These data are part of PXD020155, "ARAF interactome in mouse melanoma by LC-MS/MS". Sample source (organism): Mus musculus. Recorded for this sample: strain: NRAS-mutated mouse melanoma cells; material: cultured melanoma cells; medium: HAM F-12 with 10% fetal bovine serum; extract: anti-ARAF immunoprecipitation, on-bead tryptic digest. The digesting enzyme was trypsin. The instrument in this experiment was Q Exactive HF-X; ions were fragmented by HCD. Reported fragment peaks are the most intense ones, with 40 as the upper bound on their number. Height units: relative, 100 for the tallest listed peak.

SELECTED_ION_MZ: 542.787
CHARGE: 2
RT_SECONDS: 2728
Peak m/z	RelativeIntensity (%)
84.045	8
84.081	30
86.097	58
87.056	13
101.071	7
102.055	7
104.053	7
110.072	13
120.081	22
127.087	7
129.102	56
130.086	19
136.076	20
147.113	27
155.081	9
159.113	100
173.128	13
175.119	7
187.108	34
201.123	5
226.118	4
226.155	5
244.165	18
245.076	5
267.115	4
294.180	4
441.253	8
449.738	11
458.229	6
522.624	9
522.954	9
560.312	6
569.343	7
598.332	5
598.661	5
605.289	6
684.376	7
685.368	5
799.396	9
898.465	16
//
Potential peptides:
#1 SVVDDKFFK: 99%
Molecular formula: C51H77N11O15; Monoisotopic mass: 1083.5601 Da; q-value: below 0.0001; From protein: U3 small nucleolar ribonucleoprotein protein MPP10 (Mphosph10, Q810V0); Protein's organism: Mus musculus; Measured neutral mass: 1083.559 Da; Order not fixed by the main ion series: S1-V2
Labelled peaks: imm. K-NH3 (84.081) | imm. F (120.081) | y1-H2O (129.102) | y1-NH3 (130.086) | y1 (147.113) | a2 (159.113) | b2 (187.108) | y2 (294.180) | y3 (441.253) | y7²⁺ (449.738) | y4 (569.343) | y5 (684.376) | y6 (799.396) | y7 (898.465)